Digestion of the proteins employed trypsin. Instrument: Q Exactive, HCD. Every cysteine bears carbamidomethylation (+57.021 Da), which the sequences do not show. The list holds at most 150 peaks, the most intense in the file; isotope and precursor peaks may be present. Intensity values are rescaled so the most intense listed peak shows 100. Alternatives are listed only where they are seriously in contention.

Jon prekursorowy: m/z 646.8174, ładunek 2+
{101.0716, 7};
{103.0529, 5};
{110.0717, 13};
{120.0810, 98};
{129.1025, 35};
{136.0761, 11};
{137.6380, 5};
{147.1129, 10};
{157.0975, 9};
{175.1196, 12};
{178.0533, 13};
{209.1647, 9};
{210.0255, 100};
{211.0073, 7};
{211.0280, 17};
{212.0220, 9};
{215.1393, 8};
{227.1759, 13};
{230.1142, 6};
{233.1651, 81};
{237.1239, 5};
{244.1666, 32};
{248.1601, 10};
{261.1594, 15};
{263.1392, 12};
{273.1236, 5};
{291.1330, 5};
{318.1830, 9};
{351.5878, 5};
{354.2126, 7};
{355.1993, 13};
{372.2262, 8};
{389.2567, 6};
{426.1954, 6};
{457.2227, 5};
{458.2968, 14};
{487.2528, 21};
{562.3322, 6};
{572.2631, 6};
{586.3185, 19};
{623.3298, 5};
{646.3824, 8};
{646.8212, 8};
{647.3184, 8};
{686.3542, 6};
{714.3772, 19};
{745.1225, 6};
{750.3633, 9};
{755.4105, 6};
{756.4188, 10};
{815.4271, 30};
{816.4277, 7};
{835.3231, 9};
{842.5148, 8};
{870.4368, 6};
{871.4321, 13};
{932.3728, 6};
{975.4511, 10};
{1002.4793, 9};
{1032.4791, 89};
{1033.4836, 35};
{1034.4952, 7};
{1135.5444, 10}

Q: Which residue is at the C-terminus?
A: K (lysine).

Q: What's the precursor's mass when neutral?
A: 1291.620 Da = 2 × (m/z − 1.00728).

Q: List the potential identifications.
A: FLGCTQVDQPK
Estimated probability: 0.99
Also possible: nothing close

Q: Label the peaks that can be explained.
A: Imm-F (120.08); y9 (1032.48); a2 (233.17); y9 13C (1033.48); y1-H2O (129.10); y2 (244.17); y7 (815.43); y4 (487.25); y6 (714.38); y5 (586.32); b2 (261.16); y3-NH3 (355.20); y1 (147.11); y8 (975.45); b3 (318.18); prec 2+ (646.82); prec 2+ 13C (647.32); y3 (372.23); y7 13C (816.43); Imm-Q (101.07); y9 13C2 (1034.50); y3-H2O (354.21); internal TQ (230.11)

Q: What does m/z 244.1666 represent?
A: m/z 244.1666 represents y2, namely the last 2 residues (PK), charge 1+.

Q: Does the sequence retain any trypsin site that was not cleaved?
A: Zero missed sites.

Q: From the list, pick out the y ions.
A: y1, y2, y3, y4, y5, y6, y7, y8 and y9.

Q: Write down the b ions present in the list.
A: b2 and b3.